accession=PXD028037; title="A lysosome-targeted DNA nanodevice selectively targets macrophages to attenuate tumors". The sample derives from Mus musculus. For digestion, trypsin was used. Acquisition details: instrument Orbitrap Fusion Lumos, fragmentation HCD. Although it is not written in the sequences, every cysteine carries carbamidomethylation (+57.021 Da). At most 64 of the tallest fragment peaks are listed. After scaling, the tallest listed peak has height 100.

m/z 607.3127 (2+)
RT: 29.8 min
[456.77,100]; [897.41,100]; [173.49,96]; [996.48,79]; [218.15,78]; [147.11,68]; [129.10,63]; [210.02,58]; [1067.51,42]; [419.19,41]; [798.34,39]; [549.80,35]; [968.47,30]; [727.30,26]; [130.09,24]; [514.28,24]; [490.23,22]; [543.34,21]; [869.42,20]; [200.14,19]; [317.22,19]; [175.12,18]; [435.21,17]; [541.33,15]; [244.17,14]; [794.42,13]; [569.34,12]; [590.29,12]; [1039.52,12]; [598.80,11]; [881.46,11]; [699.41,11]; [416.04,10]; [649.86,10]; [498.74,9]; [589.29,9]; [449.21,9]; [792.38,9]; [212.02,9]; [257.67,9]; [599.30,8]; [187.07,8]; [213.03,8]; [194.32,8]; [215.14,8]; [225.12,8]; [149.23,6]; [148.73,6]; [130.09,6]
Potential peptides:
1) DAN(deam)GRPDAVVAK: near certain
Molecular formula: C50H84N16O19; Calculated monoisotopic mass: 1212.6099 Da; Precursor mass error: +0.8 ppm; Cleavages seen: 9 of 11; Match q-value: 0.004; Source protein: Ubiquitin carboxyl-terminal hydrolase 4 (Usp4, P35123); Residues: 422-433; Species: Mus musculus; Measured neutral mass: 1212.611 Da; Order not shown by the fragments: G4-R5, P6-D7
Marked peaks: 147.11: y1; 218.15: y2; 317.22: y3; 699.41: y7; 456.77: y9²⁺; 514.28: y10²⁺; 549.80: y11²⁺; 187.07: b2; 727.30: b7; 798.34: b8; 897.41: b9; 449.21: b9²⁺; 996.48: b10; 498.74: b10²⁺; 1067.51: b11; 129.10: y1-H2O; 130.09: y1-NH3; 200.14: y2-H2O; 490.23: b10-NH3²⁺; 968.47: a10; 1039.52: a11; 598.80: prec-NH3²⁺